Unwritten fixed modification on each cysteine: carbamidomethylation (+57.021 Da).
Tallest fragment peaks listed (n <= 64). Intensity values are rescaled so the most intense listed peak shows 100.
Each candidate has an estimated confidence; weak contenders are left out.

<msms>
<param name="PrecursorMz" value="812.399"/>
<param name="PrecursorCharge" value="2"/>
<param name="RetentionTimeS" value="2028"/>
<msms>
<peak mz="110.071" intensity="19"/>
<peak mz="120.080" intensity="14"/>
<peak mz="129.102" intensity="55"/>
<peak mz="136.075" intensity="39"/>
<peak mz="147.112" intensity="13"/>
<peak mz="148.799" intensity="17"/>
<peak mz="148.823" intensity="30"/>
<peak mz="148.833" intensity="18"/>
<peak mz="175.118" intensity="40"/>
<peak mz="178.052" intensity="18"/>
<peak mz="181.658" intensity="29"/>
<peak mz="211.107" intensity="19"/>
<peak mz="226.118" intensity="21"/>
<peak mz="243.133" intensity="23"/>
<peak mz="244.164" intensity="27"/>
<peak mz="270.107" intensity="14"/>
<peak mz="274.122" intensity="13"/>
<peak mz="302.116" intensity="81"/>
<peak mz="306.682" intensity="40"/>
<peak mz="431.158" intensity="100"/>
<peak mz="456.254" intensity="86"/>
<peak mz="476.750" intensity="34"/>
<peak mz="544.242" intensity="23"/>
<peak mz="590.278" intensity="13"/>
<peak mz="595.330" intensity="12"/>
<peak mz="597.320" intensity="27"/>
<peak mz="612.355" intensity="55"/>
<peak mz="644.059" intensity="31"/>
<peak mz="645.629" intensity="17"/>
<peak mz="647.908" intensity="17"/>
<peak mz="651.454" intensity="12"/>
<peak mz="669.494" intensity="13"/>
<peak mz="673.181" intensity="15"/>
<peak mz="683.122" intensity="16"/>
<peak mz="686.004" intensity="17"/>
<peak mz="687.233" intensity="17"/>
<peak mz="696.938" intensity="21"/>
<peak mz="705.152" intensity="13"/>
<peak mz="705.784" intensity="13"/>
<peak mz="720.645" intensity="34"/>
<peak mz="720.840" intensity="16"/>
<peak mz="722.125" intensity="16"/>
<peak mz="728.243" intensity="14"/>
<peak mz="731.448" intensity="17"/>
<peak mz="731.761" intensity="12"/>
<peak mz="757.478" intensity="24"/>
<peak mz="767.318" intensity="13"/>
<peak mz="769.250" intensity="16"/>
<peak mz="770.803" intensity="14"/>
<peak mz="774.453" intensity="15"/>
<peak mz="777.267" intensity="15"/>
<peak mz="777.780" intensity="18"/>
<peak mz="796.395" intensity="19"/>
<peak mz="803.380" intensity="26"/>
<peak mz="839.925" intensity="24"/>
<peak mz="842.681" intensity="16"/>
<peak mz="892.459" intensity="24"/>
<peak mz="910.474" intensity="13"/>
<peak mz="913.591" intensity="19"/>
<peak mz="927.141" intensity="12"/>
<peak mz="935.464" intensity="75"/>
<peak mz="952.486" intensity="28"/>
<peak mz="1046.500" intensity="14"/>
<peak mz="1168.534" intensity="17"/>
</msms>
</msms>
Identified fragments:
m/z 175.118: y1
m/z 274.122: a2
m/z 302.116: b2
m/z 431.158: b3
m/z 456.254: y4
m/z 476.750: y8^2
m/z 544.242: b4
m/z 595.330: y5-NH3
m/z 597.320: y10^2
m/z 612.355: y5
m/z 935.464: y8-NH3
m/z 952.486: y8
m/z 1168.534: b9
Candidate peptides:
1. (fo)-CLELQPQDRPPSR (confidence 85%)
2. anything else (confidence 15%)
Molecular formula: C67H110N22O23S; Monoisotopic mass: 1622.7835 Da; Explained intensity: 37%; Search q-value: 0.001; From protein: Mitogen-activated protein kinase kinase kinase 1 (Map3k1, P53349); Precursor neutral mass: 1622.783 Da

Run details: The sample was taken from Mus musculus. Recorded for this sample: material: keratinocytes; genotype: Cre-inducible TurboID-MAP3K1 transgenic. The protease here was trypsin. The measurements used Orbitrap Eclipse as the mass spectrometer and HCD for fragmentation.